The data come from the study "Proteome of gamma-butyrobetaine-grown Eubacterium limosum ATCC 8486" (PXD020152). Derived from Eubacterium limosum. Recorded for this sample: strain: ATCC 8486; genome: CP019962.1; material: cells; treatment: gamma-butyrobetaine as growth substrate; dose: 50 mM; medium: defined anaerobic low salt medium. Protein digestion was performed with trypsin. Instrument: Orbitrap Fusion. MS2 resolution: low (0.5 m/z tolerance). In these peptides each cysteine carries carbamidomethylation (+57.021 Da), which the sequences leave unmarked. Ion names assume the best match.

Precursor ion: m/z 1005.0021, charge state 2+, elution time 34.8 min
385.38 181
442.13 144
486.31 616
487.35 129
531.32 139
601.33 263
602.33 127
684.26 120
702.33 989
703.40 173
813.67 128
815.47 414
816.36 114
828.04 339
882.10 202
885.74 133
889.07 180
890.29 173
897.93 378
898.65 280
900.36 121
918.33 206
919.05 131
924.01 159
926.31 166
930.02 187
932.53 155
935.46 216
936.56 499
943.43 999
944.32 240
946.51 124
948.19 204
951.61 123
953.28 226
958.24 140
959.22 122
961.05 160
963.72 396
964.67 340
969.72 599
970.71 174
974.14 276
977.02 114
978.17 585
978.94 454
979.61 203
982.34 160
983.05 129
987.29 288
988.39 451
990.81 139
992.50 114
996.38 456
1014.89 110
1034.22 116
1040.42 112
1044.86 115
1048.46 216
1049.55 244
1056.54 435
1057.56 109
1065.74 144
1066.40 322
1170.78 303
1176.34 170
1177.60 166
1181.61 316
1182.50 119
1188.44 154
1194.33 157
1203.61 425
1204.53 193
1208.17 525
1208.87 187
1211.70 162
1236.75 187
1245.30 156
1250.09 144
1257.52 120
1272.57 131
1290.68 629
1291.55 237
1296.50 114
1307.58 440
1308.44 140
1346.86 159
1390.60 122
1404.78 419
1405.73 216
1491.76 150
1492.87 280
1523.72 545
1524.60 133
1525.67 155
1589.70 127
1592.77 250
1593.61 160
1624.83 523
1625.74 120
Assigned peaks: 486.31 = y4; 601.33 = y5; 702.33 = y6; 815.47 = y7; 943.43 = y8; 1056.54 = y9; 1203.61 = y10; 1290.68 = y11; 1404.78 = y12; 1491.76 = y13; 1592.77 = y14; 953.28 = b9; 1066.40 = b10; 1307.58 = b12; 1523.72 = b14; 1624.83 = b15; 935.46 = b9-18; 1048.46 = b10-18; 1390.60 = b13-18; 487.35 = y4+i; 703.40 = y6+i; 816.36 = y7+i; 944.32 = y8+i; 1057.56 = y9+i; 1204.53 = y10+i; 1291.55 = y11+i; 1308.44 = b12+i; 1405.73 = y12+i; 1524.60 = b14+i; 1593.61 = y14+i; 1625.74 = b15+i
Peptide: IN(deam)GMTSNSFIQITDTPLR
Confidence: 0.85
Alternative assignments: INGMTSN(deam)SFIQITDTPLR, 0.05
Same sequence; the site is what is uncertain.
Mods: deamidation on N2
Chemical formula: C86H141N23O30S
Calculated monoisotopic mass: 2007.9935 Da
Error: -1.9 ppm
Share of listed intensity explained: 41%
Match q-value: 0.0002
Neutral mass: 2007.990 Da